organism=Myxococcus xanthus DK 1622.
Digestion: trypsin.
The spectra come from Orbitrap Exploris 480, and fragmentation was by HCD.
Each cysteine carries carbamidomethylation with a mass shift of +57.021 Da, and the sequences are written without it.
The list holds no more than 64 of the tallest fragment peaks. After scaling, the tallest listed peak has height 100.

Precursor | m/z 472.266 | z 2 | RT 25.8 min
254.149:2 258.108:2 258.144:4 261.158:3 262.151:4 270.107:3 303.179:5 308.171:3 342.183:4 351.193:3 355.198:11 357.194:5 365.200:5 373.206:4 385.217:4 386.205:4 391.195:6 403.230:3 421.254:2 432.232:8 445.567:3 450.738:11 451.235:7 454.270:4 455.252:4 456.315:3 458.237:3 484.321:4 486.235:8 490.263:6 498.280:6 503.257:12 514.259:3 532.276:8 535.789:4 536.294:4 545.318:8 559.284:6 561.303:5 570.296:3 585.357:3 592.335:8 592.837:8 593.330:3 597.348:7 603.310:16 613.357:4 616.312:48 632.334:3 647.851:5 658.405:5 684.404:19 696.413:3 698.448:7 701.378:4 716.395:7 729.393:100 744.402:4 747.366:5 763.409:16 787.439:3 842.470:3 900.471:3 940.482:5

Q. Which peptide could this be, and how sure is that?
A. {"TLLGWEPK": "99%"}

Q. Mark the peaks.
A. 355.198 (y3-H2O), 357.194 (int. LGW), 365.200 (y6²⁺), 373.206 (y3), 486.235 (int. LGWE), 559.284 (y4), 616.312 (y5), 729.393 (y6), 842.470 (y7)
Probably mixed in: LKTILELAEQQK/3 at m/z 471.95, with 403.230 (y3), 456.315 (b4), 603.310 (y5), 716.395 (y6)